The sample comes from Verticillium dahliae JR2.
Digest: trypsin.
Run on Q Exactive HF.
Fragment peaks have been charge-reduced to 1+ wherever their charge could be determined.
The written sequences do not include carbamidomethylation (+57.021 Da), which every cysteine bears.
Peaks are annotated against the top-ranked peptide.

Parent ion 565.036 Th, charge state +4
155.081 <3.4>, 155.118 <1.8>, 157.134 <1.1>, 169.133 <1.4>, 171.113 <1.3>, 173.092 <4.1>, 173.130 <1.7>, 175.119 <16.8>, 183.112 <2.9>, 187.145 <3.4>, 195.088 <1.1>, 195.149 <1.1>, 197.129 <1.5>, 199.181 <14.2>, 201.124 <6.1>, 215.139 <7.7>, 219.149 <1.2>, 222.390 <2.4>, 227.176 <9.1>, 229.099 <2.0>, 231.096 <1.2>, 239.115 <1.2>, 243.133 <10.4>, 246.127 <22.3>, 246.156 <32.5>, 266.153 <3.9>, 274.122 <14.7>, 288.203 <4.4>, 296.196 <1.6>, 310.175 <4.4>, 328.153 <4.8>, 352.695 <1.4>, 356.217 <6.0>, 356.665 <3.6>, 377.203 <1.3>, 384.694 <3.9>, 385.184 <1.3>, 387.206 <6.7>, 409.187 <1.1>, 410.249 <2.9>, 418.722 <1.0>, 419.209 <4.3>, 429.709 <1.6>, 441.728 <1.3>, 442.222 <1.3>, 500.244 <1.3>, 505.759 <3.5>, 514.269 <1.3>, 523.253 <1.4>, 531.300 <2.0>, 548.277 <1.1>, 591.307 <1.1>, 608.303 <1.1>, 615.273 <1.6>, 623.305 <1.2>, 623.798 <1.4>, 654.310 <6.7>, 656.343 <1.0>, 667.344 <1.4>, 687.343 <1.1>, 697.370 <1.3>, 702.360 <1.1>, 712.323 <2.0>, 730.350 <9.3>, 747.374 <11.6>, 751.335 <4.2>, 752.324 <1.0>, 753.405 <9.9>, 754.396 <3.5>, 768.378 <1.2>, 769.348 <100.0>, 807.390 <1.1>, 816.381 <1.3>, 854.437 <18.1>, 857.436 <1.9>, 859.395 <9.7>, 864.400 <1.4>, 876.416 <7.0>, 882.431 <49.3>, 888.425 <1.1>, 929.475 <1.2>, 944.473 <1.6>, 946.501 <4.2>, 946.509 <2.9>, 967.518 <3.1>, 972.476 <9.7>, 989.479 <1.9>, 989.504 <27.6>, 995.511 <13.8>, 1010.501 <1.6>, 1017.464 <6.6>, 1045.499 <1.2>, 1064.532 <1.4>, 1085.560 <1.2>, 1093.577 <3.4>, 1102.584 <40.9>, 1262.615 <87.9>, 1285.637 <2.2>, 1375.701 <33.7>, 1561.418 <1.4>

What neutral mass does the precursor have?
2256.115 Da, from (m/z − 1.00728) × 4.

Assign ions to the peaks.
175.119: y1; 246.156: y2; 531.300: y4; 266.153: y4²⁺; 747.374: y6; 876.416: y7; 989.504: y8; 1102.584: y9; 1262.615: y10; 1375.701: y11; 155.081: b2; 410.249: b4; 769.348: b7; 882.431: b8; 995.511: b9; 514.269: y4-NH3; 730.350: y6-NH3; 859.395: y7-NH3; 429.709: y7-H2O²⁺; 972.476: y8-NH3; 1085.560: y9-NH3; 751.335: b7-H2O; 752.324: b7-NH3; 854.437: a8; 967.518: a9; 169.133: internal PV-CO; 197.129: internal PV; 199.181: internal IL-CO; 215.139: internal LE-CO; 227.176: internal IL; 243.133: internal LE; 246.127: internal LC-CO; 274.122: internal LC; 356.217: internal LLE; 387.206: internal ILC; 500.244: internal VRED; 712.323: internal PVREDD

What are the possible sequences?
GPVREDDILCLLESEREAR
Confidence: secure, 99%
Alternatives: none found

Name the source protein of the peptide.
40S ribosomal protein S28 (BJF96_g2443, A0A2J8E2C3), residues 47 to 65 (other genes whose proteins hold it: 1).

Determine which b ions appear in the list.
b2, b4, b7, b8 and b9.

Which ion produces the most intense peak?
The signal at m/z 769.348 corresponds to b7, namely the first 7 residues (GPVREDD), charge 1+.

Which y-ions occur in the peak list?
y1, y2, y4, y6, y7, y8, y9, y10 and y11.